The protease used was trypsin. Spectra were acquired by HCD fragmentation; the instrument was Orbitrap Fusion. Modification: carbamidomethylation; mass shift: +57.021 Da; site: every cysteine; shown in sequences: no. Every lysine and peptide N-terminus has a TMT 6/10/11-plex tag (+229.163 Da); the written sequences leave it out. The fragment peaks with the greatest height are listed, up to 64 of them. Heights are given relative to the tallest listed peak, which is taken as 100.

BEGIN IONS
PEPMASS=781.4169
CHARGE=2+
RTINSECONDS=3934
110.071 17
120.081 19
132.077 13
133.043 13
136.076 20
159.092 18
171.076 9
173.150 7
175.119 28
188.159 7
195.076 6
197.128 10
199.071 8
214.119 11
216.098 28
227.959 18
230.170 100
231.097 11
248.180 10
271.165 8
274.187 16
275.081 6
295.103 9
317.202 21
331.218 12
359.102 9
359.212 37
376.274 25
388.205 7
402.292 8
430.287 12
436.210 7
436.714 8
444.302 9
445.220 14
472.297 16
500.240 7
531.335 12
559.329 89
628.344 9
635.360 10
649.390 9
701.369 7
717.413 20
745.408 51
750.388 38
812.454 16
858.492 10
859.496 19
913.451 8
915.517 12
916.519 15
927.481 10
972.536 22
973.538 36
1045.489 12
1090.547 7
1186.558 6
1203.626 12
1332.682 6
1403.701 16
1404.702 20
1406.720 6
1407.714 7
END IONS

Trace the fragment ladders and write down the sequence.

Precursor (2+) at m/z 781.4169: neutral mass 1560.819 Da.

y series, read from the C-terminus, beginning at water plus a proton (19.018):
y1 376.274: +357.256 = K(+229.16)
y3 649.390: +273.116 = tentatively C(+57.02) + L/I, or S + W, order unknown
y4 812.454: +163.064 = Y
y5 927.481: +115.027 = D
y6 1090.547: +163.066 = Y
y7 1203.626: +113.079 = L/I
Beyond the last y ion, up to the whole peptide (MH+): 358.20 = E with the terminal +229.16

With a proton (1.007) as the starting point, the b ladder from the N-terminus reads:
b1 359.212: +358.205 = E with the terminal +229.16
b2 472.297: +113.085 = L/I
b3 635.360: +163.063 = Y
b4 750.388: +115.028 = D
b5 913.451: +163.063 = Y
b7 1186.558: +273.107 = tentatively C(+57.02) + L/I, or S + W, order unknown
MH+ minus water minus the last b ion: 357.26 = K(+229.16)

Combined: ELYDY<gap 273.107>K. These steps give only the mass of each gap. Mass does not tell L from I, so L stands for either.

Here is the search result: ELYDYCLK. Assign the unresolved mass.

273.107 Da is C[Carbamidomethyl]L, whose residues add up to 273.115.
Peptide mass: 1560.826 Da (calculated).

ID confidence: 0.99
Peak assignments: 133.043 is imm(C(cam)), 136.076 is imm(Y), 230.170 is cleaved tag, 331.218 is a(1), 359.212 is b(1), 376.274 is y(1), 444.302 is a(2), 472.297 is b(2), 635.360 is b(3), 649.390 is y(3), 750.388 is b(4), 812.454 is y(4), 913.451 is b(5), 927.481 is y(5), 1090.547 is y(6), 1186.558 is b(7), 1203.626 is y(7)